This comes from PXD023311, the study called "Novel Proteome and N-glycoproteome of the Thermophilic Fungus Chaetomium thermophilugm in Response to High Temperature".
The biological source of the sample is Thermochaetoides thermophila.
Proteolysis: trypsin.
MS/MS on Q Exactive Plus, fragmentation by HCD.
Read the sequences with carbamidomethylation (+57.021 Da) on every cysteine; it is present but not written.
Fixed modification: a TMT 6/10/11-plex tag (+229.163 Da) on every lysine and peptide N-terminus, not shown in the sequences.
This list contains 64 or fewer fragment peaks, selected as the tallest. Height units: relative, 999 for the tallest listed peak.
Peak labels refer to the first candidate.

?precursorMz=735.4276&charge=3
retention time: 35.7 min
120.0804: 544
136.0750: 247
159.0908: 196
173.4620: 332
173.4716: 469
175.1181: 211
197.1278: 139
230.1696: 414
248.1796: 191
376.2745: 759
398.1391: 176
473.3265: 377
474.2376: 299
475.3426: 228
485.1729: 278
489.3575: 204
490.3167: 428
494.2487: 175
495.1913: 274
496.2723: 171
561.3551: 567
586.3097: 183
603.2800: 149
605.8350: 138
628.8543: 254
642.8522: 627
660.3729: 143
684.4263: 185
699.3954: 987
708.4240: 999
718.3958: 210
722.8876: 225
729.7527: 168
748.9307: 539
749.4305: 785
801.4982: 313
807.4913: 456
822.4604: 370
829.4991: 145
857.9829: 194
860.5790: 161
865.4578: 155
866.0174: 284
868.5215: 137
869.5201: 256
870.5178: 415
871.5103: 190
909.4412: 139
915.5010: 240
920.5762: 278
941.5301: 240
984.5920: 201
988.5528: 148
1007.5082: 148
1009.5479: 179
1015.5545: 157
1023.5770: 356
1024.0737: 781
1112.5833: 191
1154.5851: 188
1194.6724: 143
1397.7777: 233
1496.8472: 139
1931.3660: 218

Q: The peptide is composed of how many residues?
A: 15 amino acid residues.

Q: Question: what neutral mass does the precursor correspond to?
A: With 1.00728 as the proton mass, (m/z − 1.00728) × 3 = 2203.261 Da.

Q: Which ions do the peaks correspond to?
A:
376.2745,y1 +K
490.3167,y2 +N
561.3551,y3 +A
708.4240,y4 +F
807.4913,y5 +V
920.5762,y6 +L
801.4982,y12++
866.0174,y13++ +E
474.2376,b2 +ED
603.2800,b3 +E
494.2487,b6++ +LRD
586.3097,b8++ +AL
642.8522,b9++ +L
1397.7777,b10 +L
699.3954,b10++
1496.8472,b11 +V
748.9307,b11++
822.4604,b12++ +F
857.9829,b13++ +A
1154.5851,b8-NH3
729.7527,p-NH3+++
120.0804,F immonium
230.1696,tag ion
749.4305,b11++ isotope

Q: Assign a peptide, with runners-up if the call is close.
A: EDELRDALLLVFANK
Probability correct: 0.99

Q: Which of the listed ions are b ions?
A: b2, b3, b6, b8, b9, b10, b11, b12 and b13.

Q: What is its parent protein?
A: ADP-ribosylation factor (CTHT_0058060, G0SCQ5, Chaetomium thermophilum), residues 116 to 130.

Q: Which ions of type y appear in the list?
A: y1, y2, y3, y4, y5, y6, y12 and y13.

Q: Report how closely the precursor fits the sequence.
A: We calculate m/z 735.4279, so the error is -0.4 ppm.